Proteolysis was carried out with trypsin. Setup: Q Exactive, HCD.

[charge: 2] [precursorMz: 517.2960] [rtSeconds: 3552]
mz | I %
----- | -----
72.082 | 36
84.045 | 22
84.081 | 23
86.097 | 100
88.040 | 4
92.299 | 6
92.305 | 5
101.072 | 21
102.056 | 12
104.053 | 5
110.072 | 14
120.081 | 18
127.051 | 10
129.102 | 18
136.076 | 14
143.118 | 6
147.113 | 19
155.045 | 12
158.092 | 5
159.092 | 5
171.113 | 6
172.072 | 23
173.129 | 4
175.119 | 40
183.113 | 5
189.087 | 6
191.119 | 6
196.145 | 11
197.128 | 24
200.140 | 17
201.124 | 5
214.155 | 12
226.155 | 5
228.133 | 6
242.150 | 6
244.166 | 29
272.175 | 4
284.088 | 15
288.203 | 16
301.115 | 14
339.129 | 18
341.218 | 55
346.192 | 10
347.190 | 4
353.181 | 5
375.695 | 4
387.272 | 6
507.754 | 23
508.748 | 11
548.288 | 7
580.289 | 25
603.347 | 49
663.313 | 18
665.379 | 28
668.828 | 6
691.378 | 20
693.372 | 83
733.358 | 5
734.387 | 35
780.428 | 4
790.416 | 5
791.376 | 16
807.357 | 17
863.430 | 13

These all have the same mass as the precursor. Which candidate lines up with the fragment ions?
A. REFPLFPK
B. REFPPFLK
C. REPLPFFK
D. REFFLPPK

Final answer: D, REFFLPPK. b and y ions with a match: 3 for A, 1 for B, 1 for C and 6 for D.

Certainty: high, 90%
Peak annotations:
147.113,y1 +K
244.166,y2 +P
341.218,y3 +P
580.289,b4
693.372,b5 +L
347.190,b5++
129.102,y1-H2O
226.155,y2-H2O
665.379,a5
84.045,E-H2O immonium
84.081,K-NH3 immonium
86.097,L/I immonium
102.056,E immonium
120.081,F immonium